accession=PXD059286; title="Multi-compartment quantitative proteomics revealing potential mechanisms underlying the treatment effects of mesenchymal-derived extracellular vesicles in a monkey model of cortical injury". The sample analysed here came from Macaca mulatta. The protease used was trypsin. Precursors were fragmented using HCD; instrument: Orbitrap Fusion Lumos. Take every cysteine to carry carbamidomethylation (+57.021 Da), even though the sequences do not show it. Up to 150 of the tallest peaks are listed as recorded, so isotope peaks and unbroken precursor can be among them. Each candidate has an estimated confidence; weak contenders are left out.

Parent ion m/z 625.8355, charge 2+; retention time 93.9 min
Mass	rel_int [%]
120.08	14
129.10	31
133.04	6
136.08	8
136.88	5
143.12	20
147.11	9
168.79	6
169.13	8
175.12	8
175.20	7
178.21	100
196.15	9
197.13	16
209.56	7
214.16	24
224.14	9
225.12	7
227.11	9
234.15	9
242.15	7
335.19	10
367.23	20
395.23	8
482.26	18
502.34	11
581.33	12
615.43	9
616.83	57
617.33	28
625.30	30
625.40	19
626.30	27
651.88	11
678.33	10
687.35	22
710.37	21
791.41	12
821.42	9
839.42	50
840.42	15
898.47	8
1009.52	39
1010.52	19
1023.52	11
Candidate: QLGIEEVFTSK
Assignment confidence: 0.99
Modifications: none | Chemical formula: C56H91N13O19 | Calculated mass: 1249.6554 Da | Precursor error: +0.8 ppm | Cleavages seen: 8 of 10 | From protein: Serpin family A member 3 (SERPINA3, F6SL92) | Residues: 330-340 | Protein's organism: Macaca mulatta | Observed mass: 1249.656 Da
Fragment matches: y1 (147.11) | y2 (234.15) | y3 (335.19) | y4 (482.26) | y5 (581.33) | y6 (710.37) | y7 (839.42) | y9 (1009.52) | b2 (242.15) | y1-H2O (129.10) | b2-H2O (224.14) | b2-NH3 (225.12) | b4-NH3 (395.23) | b8-H2O (898.47) | a2 (214.16) | precursor-H2O++ (616.83) | F immonium (120.08) | precursor-H2O++ 13C (617.33) | y7 13C (840.42) | y9 13C (1010.52)